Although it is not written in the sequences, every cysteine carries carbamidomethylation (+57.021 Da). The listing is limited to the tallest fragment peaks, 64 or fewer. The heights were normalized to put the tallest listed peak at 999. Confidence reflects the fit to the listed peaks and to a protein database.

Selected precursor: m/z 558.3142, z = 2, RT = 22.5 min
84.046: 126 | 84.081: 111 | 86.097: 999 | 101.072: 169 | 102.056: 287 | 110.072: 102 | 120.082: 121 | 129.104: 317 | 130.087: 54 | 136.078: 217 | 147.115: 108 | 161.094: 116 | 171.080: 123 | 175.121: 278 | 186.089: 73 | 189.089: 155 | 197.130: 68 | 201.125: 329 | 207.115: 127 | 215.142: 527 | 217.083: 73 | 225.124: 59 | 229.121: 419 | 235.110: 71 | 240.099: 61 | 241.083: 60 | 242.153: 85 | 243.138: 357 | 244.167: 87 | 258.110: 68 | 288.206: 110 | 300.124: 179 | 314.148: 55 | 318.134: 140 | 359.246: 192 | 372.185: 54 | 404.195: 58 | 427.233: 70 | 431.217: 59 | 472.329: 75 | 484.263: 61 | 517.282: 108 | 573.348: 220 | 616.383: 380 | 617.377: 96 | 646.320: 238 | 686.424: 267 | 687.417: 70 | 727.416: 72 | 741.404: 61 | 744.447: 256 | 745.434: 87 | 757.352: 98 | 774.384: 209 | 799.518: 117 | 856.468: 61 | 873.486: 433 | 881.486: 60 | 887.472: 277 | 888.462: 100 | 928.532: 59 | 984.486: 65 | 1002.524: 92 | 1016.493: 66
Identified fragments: 84.046 imm E-H2O | 86.097 imm L/I | 101.072 imm Q | 102.056 imm E | 175.121 y_1 | 215.142 a_2 | 225.124 b_2-H2O | 243.138 b_2 | 288.206 y_2 | 359.246 y_3 | 372.185 b_3 | 472.329 y_4 | 616.383 y_6 | 727.416 y_7-NH3 | 744.447 y_7 | 856.468 y_8-NH3 | 873.486 y_8 | 1002.524 y_9
Top hit: LEEQGSIALR (0.99)
Modifications: none
Calculated monoisotopic mass: 1114.5982 Da
Precursor error: +14.0 ppm
Share of listed intensity explained: 44%
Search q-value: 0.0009
Source protein: Spectrin alpha chain, non-erythrocytic 1 (SPTAN1, Q13813)
Position in protein: 1036-1045
Specificity: one end was not made by the enzyme

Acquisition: The specimen is from Homo sapiens. Experimental condition: strain: HK-2; material: cells. Protease used: trypsin. The instrument in this experiment was Q Exactive; ions were fragmented by HCD.